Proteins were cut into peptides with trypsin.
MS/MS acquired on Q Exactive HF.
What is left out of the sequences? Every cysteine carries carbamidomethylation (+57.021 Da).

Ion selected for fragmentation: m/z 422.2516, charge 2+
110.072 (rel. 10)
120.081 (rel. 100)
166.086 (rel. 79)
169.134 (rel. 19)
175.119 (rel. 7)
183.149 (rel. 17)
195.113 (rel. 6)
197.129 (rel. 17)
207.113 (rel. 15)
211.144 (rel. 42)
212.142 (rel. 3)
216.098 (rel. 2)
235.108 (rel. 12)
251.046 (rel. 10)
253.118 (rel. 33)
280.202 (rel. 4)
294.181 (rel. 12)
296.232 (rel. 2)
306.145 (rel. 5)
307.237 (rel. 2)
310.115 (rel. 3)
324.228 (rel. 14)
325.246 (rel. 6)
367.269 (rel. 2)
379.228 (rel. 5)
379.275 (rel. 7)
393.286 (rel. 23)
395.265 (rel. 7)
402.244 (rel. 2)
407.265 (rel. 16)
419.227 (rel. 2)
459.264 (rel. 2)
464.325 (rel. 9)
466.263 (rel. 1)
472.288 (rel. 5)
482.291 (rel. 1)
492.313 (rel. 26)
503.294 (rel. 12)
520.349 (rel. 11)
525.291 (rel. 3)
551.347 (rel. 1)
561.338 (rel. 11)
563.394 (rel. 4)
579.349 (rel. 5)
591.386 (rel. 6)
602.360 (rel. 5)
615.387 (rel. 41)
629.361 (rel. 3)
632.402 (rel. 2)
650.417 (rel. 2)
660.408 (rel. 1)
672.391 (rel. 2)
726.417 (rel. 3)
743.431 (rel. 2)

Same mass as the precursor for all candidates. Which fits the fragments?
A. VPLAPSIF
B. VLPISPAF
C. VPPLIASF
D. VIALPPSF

Option C: VPPLIASF. Tally of matched b and y ions: 2 for A, 1 for B, 7 for C and 3 for D.

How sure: firm, 99%
Marked peaks: y1 = 166.086; y2 = 253.118; b2 = 197.129; b3 = 294.181; b4 = 407.265; b5 = 520.349; b6 = 591.386; y2-H2O = 235.108; y3-H2O = 306.145; y4-H2O = 419.227; y6-H2O = 629.361; y7-H2O = 726.417; b7-H2O = 660.408; a2 = 169.134; a6 = 563.394; PL-CO internal = 183.149; PP internal = 195.113; PL internal = 211.144; PLI internal = 324.228; PLIA internal = 395.265; PPLIAS internal = 579.349; imm. F = 120.081